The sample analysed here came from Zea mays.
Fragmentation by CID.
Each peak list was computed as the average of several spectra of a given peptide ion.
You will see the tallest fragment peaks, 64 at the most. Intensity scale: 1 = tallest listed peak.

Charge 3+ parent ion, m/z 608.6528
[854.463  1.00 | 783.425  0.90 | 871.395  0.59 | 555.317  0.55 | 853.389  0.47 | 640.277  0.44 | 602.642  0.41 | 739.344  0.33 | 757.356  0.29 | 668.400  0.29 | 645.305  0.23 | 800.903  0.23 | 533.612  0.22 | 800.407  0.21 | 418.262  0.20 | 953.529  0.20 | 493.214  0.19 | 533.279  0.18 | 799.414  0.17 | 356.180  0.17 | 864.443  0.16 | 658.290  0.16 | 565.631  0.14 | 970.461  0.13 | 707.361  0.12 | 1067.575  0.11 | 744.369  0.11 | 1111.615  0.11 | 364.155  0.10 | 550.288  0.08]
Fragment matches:
364.155  b3
418.262  y4
493.214  b4-18
533.279  y14^3+
533.612  y14^3+ isotope
555.317  y5
565.631  y15^3+
602.642  p-18^3+
640.277  b5-18
658.290  b5
668.400  y6
739.344  b6-18
757.356  b6
783.425  y7
799.414  y14^2+
853.389  b7-18
854.463  y8
871.395  b7
953.529  y9
970.461  b8
1067.575  y10
Top hit: EPHFFVNVADIHLSAK
How sure: secure
Modifications: none
Monoisotopic mass: 1822.9366 Da
Explained intensity: 83%
Cleavages seen: 11 of 15
Order not shown by the fragments: L13-K16